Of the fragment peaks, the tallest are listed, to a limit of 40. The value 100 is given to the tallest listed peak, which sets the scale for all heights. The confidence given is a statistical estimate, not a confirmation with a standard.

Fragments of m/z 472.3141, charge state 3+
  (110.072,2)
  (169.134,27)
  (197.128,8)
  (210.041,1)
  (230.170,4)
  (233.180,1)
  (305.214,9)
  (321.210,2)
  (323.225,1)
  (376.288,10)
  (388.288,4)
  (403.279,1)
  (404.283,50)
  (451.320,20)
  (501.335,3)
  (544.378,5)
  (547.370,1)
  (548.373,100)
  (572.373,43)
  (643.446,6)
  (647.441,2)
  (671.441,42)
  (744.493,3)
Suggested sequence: [TMTpro]-VPAVPVPK[TMTpro] (99%)
Chemical formula: C55[13C]14H117N11[15N]4O15
Precursor mass error: +0.0 ppm
Explained intensity: 95%
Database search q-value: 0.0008
Source protein: Titin (TTN, A0A9F5I8Y1)
Position in protein: 9511-9518
Organism: Python bivittatus
Order taken from the database: none
Identified fragments: 548.373: y2, 404.283: b1, 572.373: b3, 671.441: b4, 169.134: int VP-CO, 451.320: y1, 376.288: a1, 305.214: cleaved tag, 197.128: int VP, 643.446: a4, 544.378: a3, 501.335: b2, 744.493: y4, 647.441: y3

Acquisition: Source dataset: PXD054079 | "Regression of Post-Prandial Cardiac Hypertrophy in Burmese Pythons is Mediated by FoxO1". The sample was obtained from Python bivittatus. Sample details: material: heart ventricle tissue; mixed: pooled feeding timepoints (TMT multiplex). The digest was prepared with trypsin. Instrument for these spectra: Q Exactive HF-X. The software merged each recognised isotope cluster into one peak at charge 1.